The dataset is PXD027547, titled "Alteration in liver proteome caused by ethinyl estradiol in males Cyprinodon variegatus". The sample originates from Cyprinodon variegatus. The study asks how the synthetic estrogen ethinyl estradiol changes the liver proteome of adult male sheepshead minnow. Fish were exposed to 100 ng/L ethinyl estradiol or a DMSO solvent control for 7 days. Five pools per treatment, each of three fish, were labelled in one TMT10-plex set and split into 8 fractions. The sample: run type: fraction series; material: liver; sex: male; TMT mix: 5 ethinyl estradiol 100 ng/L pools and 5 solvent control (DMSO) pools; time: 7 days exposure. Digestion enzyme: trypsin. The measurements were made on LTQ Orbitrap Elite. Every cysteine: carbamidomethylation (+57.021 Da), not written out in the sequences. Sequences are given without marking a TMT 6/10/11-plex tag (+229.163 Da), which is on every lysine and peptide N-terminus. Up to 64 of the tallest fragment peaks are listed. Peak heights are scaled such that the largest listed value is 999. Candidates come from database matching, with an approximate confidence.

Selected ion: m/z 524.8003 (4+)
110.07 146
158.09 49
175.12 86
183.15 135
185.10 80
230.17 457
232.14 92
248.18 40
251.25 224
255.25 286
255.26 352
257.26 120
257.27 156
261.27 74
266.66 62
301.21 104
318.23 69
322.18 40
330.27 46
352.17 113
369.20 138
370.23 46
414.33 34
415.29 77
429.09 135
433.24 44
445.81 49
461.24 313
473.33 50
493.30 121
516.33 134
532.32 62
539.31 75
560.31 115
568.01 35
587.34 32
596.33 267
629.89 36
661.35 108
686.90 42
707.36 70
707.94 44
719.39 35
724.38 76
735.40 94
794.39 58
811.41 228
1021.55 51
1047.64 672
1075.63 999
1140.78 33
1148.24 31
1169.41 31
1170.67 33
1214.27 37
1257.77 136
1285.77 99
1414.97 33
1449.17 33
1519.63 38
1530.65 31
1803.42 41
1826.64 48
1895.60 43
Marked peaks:
ion	m/z
b6	1075.63
a6	1047.64
tag ion	230.17
b2	461.24
y6	596.33
y8	811.41
H immonium	110.07
y3	369.20
a8	1257.77
TGK internal	516.33
b3	560.31
y3-NH3	352.17
b4	661.35
b1	301.21
b8	1285.77
y2	232.14
y1	175.12
y3++	185.10
GK internal	415.29
y7	724.38
y5	539.31
y7-NH3	707.36
a3	532.32
y8-NH3	794.39
y10	1021.55
y1-NH3	158.09
a2	433.24
b9++	686.90
Possible peptides: {"ACVTGKPISQGGIHGR": "99%"}
Modifications: only the fixed ones; Formula: C84[13C]8H156N26[15N]2O25S; Calculated mass: 2095.1726 Da; Precursor error: -0.3 ppm; Explained intensity: 64%; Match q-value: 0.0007; Termini: one end was not made by the enzyme